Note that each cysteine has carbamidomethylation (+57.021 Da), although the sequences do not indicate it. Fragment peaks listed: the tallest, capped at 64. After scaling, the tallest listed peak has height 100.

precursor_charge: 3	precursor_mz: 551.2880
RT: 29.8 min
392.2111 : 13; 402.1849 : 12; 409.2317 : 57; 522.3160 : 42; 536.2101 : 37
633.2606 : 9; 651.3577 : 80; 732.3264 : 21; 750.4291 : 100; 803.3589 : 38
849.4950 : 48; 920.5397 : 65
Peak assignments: 409.2317 y3, 522.3160 y4, 651.3577 y5, 750.4291 y6, 849.4950 y7, 920.5397 y8, 536.2101 b5, 633.2606 b6, 732.3264 b7, 803.3589 b8, 392.2111 y3-NH3
Candidate sequences:
* TM(ox)SAEPVAVVELPHR: very high, 99%
Mods: oxidation on M2
Chemical formula: C71H118N20O23S
Explained intensity: 98%
Bonds covered: 8 of 14
Precursor neutral mass: 1650.842 Da

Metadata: The sample analysed here came from Arabidopsis thaliana. Experimental condition: strain: Col-0; time: 2.5 weeks growth; medium: soil, 16 hour photoperiod. The proteins had been digested by trypsin. The instrument used was Q Exactive.